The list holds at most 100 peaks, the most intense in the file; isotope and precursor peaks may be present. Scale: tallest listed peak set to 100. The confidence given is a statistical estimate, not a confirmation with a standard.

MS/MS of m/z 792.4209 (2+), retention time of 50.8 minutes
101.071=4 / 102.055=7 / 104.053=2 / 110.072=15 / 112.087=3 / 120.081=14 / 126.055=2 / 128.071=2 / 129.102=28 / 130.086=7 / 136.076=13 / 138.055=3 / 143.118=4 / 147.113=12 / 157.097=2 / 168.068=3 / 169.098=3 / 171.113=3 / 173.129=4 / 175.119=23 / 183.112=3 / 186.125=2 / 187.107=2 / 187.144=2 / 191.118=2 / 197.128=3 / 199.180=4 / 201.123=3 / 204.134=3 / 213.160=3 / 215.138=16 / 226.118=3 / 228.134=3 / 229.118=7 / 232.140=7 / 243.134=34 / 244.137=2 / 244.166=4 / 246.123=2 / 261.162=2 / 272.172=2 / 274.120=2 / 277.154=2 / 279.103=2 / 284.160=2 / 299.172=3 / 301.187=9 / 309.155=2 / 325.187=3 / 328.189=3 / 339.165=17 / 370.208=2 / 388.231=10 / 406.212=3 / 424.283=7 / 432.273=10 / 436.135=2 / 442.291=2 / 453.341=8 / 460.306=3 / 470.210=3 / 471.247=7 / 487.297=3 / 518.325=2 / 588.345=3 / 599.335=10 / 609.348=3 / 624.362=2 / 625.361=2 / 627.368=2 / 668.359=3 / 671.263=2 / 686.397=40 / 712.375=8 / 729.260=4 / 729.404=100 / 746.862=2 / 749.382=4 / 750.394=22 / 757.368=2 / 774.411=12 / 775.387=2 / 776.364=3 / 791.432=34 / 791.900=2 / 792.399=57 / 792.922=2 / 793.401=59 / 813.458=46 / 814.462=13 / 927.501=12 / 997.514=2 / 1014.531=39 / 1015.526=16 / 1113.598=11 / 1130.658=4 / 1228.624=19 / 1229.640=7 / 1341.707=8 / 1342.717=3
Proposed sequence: LEIDVSNPQTVGVGR
ID confidence: 99%
Mods: none
Formula: C67H114N20O24
Calculated monoisotopic mass: 1582.8315 Da
Precursor error: -2.7 ppm
Matched intensity: 31%
Backbone bonds with an ion: 11 of 14
Protein match: Sorting nexin-3 (SNX3, O60493)
Taxon: Homo sapiens
Order not shown by the fragments: L1-E2, P8-Q9, G12-V13
Peaks accounted for: 175.119 = y1; 232.140 = y2; 388.231 = y4; 487.297 = y5; 588.345 = y6; 813.458 = y8; 927.501 = y9; 1014.531 = y10; 1113.598 = y11; 1228.624 = y12; 1341.707 = y13; 243.134 = b2; 471.247 = b4; 997.514 = y10-NH3; 215.138 = a2; 328.189 = internal-IDV; 101.071 = imm Q; 102.055 = imm E; 112.087 = imm R-NH3; 244.137 = b2+i; 814.462 = y8+i; 1015.526 = y10+i; 1342.717 = y13+i

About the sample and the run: Source species: Homo sapiens. Sample conditions: material: liver tissue; method: LC-MS/MS, Q Exactive HF. Fragmentation type: HCD.